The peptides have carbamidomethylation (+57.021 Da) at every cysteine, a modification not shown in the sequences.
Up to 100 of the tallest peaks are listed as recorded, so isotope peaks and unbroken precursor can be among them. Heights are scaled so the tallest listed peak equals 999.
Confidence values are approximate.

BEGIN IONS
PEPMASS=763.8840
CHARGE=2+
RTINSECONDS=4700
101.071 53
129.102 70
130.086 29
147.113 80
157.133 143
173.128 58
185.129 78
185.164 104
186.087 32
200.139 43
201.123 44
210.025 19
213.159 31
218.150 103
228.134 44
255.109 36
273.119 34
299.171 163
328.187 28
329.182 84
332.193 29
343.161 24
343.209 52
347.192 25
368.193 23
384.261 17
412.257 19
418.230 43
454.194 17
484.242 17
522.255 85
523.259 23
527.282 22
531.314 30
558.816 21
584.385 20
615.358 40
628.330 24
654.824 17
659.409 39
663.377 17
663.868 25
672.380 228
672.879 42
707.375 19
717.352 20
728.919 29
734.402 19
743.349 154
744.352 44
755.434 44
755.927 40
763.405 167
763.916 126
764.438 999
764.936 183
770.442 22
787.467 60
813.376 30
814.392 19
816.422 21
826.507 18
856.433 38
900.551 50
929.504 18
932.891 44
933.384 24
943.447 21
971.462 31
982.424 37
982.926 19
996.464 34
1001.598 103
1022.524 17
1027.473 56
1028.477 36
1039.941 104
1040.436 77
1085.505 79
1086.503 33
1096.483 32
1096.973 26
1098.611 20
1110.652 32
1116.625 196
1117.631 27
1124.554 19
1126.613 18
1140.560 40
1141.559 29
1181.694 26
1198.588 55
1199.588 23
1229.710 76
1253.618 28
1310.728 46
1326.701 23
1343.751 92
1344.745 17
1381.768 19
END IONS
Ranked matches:
#1 SIQINDLPGMDPAR	99%
Modified residues: none
Chemical formula: C64H107N19O22S
Backbone bonds with an ion: 7 of 13
Neutral mass: 1525.753 Da
Peak annotations: 343.21 y3 | 743.35 y7 | 856.43 y8 | 971.46 y9 | 1085.51 y10 | 1198.59 y11 | 201.12 b2 | 329.18 b3 | 654.82 y12-18^2 | 173.13 a2 | 101.07 Imm-Q | 744.35 y7 isotope | 1086.50 y10 isotope | 1199.59 y11 isotope
Probable second peptide in the scan: AINLDTIQKLAEAK, 2+, precursor 764.44. Ions: 147.11 y1 | 185.13 b2 | 218.15 y2 | 299.17 b3 | 347.19 y3 | 412.26 b4 | 418.23 y4 | 527.28 b5 | 531.31 y5 | 628.33 b6 | 659.41 y6 | 787.47 y7 | 900.55 y8 | 1001.60 y9 | 1110.65 b10 | 1116.63 y10 | 1181.69 b11 | 1229.71 y11 | 1310.73 b12 | 1343.75 y12 | 1381.77 b13

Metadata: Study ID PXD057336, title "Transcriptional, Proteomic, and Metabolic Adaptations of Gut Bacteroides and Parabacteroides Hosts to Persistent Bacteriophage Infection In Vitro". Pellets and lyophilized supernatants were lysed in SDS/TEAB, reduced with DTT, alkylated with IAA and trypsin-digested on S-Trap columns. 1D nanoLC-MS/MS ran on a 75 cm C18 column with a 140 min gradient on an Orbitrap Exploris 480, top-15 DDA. Digest: trypsin. Instrument used: Orbitrap Exploris 480. Fragmentation used: HCD.